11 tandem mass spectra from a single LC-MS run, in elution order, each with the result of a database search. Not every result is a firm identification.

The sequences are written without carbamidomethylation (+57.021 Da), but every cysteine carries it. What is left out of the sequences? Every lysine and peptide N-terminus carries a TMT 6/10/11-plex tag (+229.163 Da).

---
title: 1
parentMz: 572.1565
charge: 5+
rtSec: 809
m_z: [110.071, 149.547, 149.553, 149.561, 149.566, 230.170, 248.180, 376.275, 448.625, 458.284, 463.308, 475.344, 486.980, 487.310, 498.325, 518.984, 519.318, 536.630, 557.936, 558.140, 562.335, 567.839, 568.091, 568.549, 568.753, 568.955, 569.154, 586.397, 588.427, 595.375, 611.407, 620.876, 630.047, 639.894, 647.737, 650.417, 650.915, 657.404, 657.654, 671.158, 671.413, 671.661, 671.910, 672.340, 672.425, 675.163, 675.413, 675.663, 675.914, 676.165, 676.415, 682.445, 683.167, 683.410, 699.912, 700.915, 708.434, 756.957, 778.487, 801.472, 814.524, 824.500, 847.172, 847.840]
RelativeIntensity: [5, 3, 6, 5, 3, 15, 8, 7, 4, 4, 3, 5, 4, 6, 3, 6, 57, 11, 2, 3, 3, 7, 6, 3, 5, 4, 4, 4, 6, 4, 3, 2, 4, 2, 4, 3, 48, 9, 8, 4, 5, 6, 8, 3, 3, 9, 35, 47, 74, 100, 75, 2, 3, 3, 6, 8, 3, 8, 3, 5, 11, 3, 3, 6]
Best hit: AKQEAKPN[+0.9840]EKPELVK isolated at M+1
Conf.: 0.70
Alternative assignments: none of these 0.30
Neutral mass: 2855.746 Da (M+1 peak)
Labelled peaks:
- intact tag, 230.170
- y1, 376.275
- b6(3+), 448.625
- b4(2+), 458.284
- y2, 475.344
- b8(3+), 519.318
- b9(3+), 562.335
- p-NH3(5+), 568.549
- p-NH3(5+) M+1, 568.753
- p-NH3(5+) M+2, 568.955
- p-NH3(5+) M+3, 569.154
- y6(2+), 586.397
- y3, 588.427
- y11(3+), 647.737
- y7(2+), 650.915
- b6(2+), 672.425
- y8-NH3(2+), 699.912
- y8(2+), 708.434
- y9(2+), 756.957
- y5, 814.524

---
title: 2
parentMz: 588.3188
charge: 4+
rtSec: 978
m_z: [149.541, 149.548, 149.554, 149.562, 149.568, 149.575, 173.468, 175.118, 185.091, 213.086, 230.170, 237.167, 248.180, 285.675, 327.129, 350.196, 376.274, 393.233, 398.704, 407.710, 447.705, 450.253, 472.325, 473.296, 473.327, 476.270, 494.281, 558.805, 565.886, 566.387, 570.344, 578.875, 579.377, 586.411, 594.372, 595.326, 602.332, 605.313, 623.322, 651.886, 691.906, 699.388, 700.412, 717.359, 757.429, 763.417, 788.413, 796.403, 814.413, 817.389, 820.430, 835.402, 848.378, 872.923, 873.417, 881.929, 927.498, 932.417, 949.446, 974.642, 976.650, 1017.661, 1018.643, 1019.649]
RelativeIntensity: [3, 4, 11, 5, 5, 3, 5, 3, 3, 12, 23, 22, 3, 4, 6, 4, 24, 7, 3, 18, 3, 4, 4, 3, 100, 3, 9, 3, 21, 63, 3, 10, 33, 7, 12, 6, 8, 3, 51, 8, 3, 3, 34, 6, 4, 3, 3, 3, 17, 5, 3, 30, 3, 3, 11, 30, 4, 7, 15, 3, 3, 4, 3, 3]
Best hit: YTEPDNPDKEDIPK isolated at M+2
Conf.: 0.99
Elemental formula: C96[13C]12H169N20[15N]3O34
Cleavages seen: 10 of 13
Neutral mass: 2349.246 Da (M+2 peak)
Labelled peaks:
- PD-CO internal, 185.091
- PD internal, 213.086
- intact tag, 230.170
- y2(2+), 237.167
- PDN internal, 327.129
- y1, 376.274
- b1, 393.233
- y2, 473.327
- b2-H2O, 476.270
- b2, 494.281
- PDK internal, 570.344
- y3, 586.411
- y6(2+), 594.372
- a3, 595.326
- DKE internal, 602.332
- b3-H2O, 605.313
- b3, 623.322
- y7(2+), 651.886
- y8-NH3(2+), 691.906
- PDKE internal, 699.388
- y8(2+), 700.412
- DKED internal, 717.359
- y9(2+), 757.429
- PDKED internal, 814.413
- b5-H2O, 817.389
- b5, 835.402
- b11-H2O(2+), 872.923
- b11-NH3(2+), 873.417
- b11(2+), 881.929
- PDKEDI internal, 927.498
- b6-NH3, 932.417
- b6, 949.446

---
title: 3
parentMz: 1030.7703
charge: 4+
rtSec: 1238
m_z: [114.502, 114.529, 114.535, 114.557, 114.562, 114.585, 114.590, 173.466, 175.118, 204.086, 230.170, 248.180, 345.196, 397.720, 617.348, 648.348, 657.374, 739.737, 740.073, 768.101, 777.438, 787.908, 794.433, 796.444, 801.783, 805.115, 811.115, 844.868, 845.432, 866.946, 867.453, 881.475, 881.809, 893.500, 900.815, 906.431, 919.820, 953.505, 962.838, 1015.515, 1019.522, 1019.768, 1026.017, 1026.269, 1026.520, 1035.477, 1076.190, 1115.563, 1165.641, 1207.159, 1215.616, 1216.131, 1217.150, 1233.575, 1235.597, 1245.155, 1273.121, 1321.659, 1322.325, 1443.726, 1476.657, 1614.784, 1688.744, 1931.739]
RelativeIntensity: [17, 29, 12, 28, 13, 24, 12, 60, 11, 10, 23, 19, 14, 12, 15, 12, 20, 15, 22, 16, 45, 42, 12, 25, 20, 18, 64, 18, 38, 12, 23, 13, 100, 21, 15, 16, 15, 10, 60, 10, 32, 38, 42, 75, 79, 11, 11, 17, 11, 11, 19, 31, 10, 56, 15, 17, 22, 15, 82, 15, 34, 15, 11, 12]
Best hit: DAGLAHVPSRPEDDKLGITPDGGEPTEEEMQTLR isolated at M+1
Conf.: 0.99
Elemental formula: C169[13C]8H286N46[15N]2O62S
Cleavages seen: 18 of 33
Neutral mass: 4119.052 Da (M+1 peak)
Labelled peaks:
- y1, 175.118
- intact tag, 230.170
- b1, 345.196
- b6(2+), 397.720
- b10(2+), 617.348
- y5, 648.348
- b5, 657.374
- b17(3+), 739.737
- b17(3+) M+1, 740.073
- b18(3+), 777.438
- b13(2+), 787.908
- b6, 794.433
- b19(3+), 811.115
- y15(2+), 844.868
- b21(3+), 881.809
- b7, 893.500
- b22(3+), 900.815
- y7, 906.431
- b23(3+), 919.820
- b24(3+), 962.838
- p-H2O(4+), 1026.017
- p-NH3(4+), 1026.269
- p-NH3(4+) M+1, 1026.520
- y8, 1035.477
- y27(3+), 1076.190
- b18(2+), 1165.641
- b19-H2O(2+), 1207.159
- y20(2+), 1215.616
- y10, 1233.575
- y21(2+), 1273.121
- y13, 1476.657
- y15, 1688.744

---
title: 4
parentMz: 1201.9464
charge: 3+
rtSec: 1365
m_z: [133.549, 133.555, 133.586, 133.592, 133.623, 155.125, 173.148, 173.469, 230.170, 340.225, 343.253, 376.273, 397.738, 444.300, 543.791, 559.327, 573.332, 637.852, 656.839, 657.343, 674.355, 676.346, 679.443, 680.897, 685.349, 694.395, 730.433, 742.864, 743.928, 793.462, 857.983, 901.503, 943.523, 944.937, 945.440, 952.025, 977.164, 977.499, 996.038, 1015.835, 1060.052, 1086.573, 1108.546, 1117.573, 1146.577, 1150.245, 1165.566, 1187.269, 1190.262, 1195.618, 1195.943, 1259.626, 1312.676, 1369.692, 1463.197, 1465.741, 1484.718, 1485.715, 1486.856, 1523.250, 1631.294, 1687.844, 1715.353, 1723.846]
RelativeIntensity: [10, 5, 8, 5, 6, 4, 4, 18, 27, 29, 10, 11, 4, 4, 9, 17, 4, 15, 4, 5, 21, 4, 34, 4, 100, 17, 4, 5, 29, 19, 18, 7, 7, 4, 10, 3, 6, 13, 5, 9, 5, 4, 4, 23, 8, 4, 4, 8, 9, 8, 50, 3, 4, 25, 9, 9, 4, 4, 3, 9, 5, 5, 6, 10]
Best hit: LTDDNKEIVVESTSEDGPEYEDFRK isolated at M+1
Conf.: 0.99
Elemental formula: C148[13C]12H251N34[15N]3O56
Cleavages seen: 19 of 24
Neutral mass: 3602.817 Da (M+1 peak)
Labelled peaks:
- intact tag, 230.170
- y3(2+), 340.225
- b1, 343.253
- y1, 376.273
- y4(2+), 397.738
- b2, 444.300
- y6(2+), 543.791
- b3, 559.327
- b6(2+), 573.332
- b7(2+), 637.852
- y8(2+), 656.839
- y8(2+) M+1, 657.343
- b4, 674.355
- y9-H2O(2+), 676.346
- y3, 679.443
- y9(2+), 685.349
- b8(2+), 694.395
- y10(2+), 742.864
- b9(2+), 743.928
- b10(2+), 793.462
- b11(2+), 857.983
- b12(2+), 901.503
- y14(2+), 944.937
- y14(2+) M+1, 945.440
- b13(2+), 952.025
- b15(2+), 1060.052
- y6, 1086.573
- b16(2+), 1117.573
- p-H2O(3+), 1195.618
- p-NH3(3+), 1195.943
- y8, 1312.676
- y9, 1369.692
- y10, 1484.718
- y10 M+1, 1485.715
- b9, 1486.856

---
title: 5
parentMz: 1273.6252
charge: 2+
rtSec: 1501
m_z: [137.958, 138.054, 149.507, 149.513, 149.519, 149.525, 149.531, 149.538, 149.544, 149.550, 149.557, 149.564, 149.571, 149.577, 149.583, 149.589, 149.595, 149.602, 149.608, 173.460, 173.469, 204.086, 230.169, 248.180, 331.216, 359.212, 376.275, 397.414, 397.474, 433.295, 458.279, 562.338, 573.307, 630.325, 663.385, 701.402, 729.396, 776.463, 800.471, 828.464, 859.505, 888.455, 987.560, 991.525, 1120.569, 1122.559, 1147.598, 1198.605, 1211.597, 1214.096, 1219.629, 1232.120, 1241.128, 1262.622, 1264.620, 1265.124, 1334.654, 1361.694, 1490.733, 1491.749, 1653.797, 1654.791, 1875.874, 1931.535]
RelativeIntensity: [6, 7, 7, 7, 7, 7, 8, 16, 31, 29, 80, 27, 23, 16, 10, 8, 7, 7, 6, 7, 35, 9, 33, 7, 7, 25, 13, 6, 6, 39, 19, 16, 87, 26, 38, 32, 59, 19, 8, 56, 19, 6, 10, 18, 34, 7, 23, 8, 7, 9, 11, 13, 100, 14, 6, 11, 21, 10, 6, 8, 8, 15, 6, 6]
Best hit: EVDGVVYEVDCQM[+15.9949]ITEGK isolated at M+1
Conf.: 0.98
Elemental formula: C103[13C]8H179N23[15N]2O38S2
Cleavages seen: 15 of 17
Neutral mass: 2545.236 Da (M+1 peak)
Labelled peaks:
- intact tag, 230.169
- a1, 331.216
- b1, 359.212
- y1, 376.275
- y2, 433.295
- b2, 458.279
- y3, 562.338
- b3, 573.307
- b4, 630.325
- y4, 663.385
- a5, 701.402
- b5, 729.396
- y5, 776.463
- a6, 800.471
- b6, 828.464
- y6-CH4SO, 859.505
- y7-CH4SO, 987.560
- b7, 991.525
- b8, 1120.569
- y8-CH4SO, 1147.598
- y8, 1211.597
- b9, 1219.629
- p-CH4SO(2+), 1241.128
- y9-CH4SO, 1262.622
- p-NH3(2+), 1264.620
- p-NH3(2+) M+1, 1265.124
- b10, 1334.654
- y10-CH4SO, 1361.694
- y11-CH4SO, 1490.733
- y11-CH4SO M+1, 1491.749
- y12-CH4SO, 1653.797
- y12-CH4SO M+1, 1654.791

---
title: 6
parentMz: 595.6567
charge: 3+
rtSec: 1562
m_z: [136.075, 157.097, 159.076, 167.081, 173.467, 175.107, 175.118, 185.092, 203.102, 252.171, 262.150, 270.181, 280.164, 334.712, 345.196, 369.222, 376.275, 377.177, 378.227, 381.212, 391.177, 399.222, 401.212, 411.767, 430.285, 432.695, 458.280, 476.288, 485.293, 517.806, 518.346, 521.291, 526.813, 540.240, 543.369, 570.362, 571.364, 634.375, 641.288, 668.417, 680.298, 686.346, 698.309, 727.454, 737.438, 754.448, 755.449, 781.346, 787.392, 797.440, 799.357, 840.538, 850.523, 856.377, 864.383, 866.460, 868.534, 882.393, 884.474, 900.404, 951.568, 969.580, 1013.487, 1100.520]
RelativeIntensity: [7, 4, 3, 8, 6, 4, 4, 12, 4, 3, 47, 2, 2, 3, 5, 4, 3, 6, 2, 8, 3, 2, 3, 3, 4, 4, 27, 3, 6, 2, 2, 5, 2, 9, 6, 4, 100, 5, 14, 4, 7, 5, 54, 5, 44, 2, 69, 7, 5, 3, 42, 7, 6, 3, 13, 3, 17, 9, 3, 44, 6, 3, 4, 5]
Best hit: YQLYSLTGVEPER isolated at M+1
Conf.: 0.65
Alternative assignments: none of these 0.35
Neutral mass: 1783.948 Da (M+1 peak)
Labelled peaks:
- imm(Y), 136.075
- y1, 175.118
- y3, 401.212
- b2, 521.291
- b3, 634.375
- y6, 686.346
- y7, 787.392
- b4, 797.440
- b5-H2O, 866.460
- b5, 884.474

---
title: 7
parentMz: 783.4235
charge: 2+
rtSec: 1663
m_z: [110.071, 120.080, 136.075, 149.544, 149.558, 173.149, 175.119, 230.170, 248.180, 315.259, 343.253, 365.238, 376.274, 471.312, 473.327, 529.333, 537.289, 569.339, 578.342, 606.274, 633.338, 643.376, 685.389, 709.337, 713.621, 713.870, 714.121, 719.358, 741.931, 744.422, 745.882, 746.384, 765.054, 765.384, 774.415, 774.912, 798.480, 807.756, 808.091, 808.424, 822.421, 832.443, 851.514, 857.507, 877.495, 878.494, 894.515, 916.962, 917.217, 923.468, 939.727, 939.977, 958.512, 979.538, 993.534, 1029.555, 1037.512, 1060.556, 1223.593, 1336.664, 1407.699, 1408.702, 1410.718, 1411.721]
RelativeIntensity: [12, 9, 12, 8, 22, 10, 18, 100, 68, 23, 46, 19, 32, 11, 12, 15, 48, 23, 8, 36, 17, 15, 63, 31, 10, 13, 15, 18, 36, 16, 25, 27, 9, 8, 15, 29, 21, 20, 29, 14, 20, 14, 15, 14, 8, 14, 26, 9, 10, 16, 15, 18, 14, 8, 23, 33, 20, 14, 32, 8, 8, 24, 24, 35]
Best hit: LWNTLGDCK isolated at M+1
Conf.: 0.90
Elemental formula: C64[13C]8H115N15[15N]2O19S
Cleavages seen: 7 of 8
Neutral mass: 1564.832 Da (M+1 peak)
Labelled peaks:
- intact tag, 230.170
- a1, 315.259
- b1, 343.253
- y1, 376.274
- b2, 529.333
- b3, 643.376
- b4, 744.422
- p-NH3(2+), 774.415
- p-NH3(2+) M+1, 774.912
- b5, 857.507
- b7, 1029.555

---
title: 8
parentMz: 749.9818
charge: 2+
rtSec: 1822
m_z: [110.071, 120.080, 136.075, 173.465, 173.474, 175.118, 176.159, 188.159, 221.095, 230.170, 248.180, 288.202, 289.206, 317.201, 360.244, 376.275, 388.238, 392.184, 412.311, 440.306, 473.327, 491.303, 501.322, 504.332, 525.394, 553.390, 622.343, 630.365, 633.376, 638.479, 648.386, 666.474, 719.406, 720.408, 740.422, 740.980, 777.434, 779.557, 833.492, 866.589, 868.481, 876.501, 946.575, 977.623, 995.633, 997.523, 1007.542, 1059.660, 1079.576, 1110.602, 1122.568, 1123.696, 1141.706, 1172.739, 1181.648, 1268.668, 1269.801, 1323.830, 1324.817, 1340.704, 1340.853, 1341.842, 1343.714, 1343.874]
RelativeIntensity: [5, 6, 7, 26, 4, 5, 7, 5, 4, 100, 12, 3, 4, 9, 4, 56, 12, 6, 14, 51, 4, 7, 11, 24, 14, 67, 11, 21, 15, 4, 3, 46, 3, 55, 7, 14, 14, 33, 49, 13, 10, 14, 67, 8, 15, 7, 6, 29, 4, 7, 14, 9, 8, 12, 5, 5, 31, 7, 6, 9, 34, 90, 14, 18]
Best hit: PLILLSEQK
Conf.: 0.99
Elemental formula: C64[13C]8H125N13[15N]2O18
Precursor error: -3.0 ppm
Cleavages seen: 8 of 8
Neutral mass: 1497.949 Da
Labelled peaks:
- intact tag, 230.170
- y1, 376.275
- a2, 412.311
- b2, 440.306
- y2, 504.332
- a3, 525.394
- b3, 553.390
- y3, 633.376
- a4, 638.479
- b4, 666.474
- y4, 720.408
- p-H2O(2+), 740.980
- b5, 779.557
- y5, 833.492
- b6, 866.589
- y6, 946.575
- b7-H2O, 977.623
- b7, 995.633
- y7, 1059.660
- b8, 1123.696
- y8, 1172.739

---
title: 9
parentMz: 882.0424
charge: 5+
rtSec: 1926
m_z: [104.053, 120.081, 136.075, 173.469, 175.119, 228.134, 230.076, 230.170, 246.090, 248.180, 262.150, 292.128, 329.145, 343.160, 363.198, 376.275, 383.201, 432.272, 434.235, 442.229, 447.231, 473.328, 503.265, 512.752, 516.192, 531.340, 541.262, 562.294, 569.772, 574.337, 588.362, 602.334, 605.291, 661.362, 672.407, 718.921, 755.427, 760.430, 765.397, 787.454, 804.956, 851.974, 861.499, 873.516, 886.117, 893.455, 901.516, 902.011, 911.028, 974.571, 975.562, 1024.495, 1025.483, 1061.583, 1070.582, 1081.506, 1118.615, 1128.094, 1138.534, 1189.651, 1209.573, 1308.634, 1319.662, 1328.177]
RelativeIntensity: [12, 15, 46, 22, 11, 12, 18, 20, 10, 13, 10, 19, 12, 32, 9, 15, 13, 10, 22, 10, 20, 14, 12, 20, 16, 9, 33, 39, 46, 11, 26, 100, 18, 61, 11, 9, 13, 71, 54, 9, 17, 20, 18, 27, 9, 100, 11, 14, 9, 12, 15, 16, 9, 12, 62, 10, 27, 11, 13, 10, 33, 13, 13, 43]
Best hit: ESGVYQMGGAVLN[+0.9840]DVPTSDDPKDFSFAGSTLVVQATSR isolated at M+1
Conf.: 0.75
Alternative assignments: ESGVYQMGGAVLNDVPTSDDPKDFSFAGSTLVVQATSR isolated at M+2 0.15
A deamidated peptide is hard to tell from a heavier isotope of the unmodified one.
Neutral mass: 4405.176 Da (M+1 peak)
Labelled peaks (first sequence):
- imm(M), 104.053
- imm(F), 120.081
- imm(Y), 136.075
- y1, 175.119
- VQ internal, 228.134
- intact tag, 230.170
- MGG internal, 246.090
- y2, 262.150
- YQ internal, 292.128
- y3, 363.198
- y4, 434.235
- b3, 503.265
- PTSDD internal, 516.192
- y5, 562.294
- a4, 574.337
- b4, 602.334
- y6, 661.362
- y7, 760.430
- b5, 765.397
- y8, 873.516
- b6, 893.455
- b7, 1024.495
- y10, 1061.583
- y18(2+), 1070.582
- y11, 1118.615
- y19(2+), 1128.094
- b9, 1138.534
- y12, 1189.651
- b10, 1209.573
- b11, 1308.634
- y23-NH3(2+), 1319.662
- y23(2+), 1328.177

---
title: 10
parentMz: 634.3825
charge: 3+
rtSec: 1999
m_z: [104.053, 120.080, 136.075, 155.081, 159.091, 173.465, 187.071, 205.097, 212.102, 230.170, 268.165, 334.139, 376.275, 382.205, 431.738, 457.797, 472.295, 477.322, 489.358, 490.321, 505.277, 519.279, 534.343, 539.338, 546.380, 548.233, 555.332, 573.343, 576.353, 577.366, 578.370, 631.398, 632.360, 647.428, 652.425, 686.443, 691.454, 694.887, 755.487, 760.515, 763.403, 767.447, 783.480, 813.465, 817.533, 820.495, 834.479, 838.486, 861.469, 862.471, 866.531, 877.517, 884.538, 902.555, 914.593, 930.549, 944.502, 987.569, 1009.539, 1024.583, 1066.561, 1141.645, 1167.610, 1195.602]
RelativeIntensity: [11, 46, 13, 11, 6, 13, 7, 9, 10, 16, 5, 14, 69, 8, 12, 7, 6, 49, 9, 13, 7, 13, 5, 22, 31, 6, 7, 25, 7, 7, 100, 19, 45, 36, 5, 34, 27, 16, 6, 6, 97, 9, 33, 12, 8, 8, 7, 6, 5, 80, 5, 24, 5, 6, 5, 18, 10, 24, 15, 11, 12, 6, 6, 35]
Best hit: AGADLVGMILVPGTK isolated at M+1
Conf.: 0.65
Alternative assignments: none of these 0.35
Neutral mass: 1900.126 Da (M+1 peak)
Labelled peaks:
- imm(M), 104.053
- intact tag, 230.170
- y1, 376.275
- y2, 477.322
- y3, 534.343
- y4, 631.398
- b7, 813.465
- b8, 944.502

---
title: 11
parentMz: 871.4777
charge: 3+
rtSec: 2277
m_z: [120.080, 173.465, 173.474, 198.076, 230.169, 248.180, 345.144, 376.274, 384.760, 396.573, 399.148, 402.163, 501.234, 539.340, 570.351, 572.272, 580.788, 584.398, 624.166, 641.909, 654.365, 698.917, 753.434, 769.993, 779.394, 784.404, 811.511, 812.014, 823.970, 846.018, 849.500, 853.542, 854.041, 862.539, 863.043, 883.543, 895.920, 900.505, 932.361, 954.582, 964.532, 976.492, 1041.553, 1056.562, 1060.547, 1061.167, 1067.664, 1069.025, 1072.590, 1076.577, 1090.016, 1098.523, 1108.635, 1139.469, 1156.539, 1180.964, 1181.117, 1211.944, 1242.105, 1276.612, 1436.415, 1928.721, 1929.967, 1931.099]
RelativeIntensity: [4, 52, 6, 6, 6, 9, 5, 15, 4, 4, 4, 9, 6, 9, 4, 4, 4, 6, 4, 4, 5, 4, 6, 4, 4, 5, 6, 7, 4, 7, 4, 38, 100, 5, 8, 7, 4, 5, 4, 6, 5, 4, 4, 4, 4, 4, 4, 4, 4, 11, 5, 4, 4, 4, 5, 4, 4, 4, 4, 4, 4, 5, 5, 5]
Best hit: LVAALADALQATN[+0.9840]TEFVDYK
Conf.: 0.65
Alternative assignments: LVAALADALQ[+0.9840]ATNTEFVDYK 0.15; LVAALADALQATNTEFVDYK isolated at M+1 0.05
A deamidated peptide is hard to tell from a heavier isotope of the unmodified one.
Neutral mass: 2611.411 Da
Labelled peaks (first sequence):
- imm(F), 120.080
- intact tag, 230.169
- y1, 376.274
- y2, 539.340
- b4, 584.398
- y3, 654.365
- y4, 753.434
- b7, 883.543
- y5, 900.505
- b8, 954.582
- b9, 1067.664

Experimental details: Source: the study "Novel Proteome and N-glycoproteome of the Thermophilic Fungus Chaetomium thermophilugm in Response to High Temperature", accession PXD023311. The analysed material came from Thermochaetoides thermophila. Digestion enzyme: trypsin. Spectra from Q Exactive Plus, fragmentation method HCD.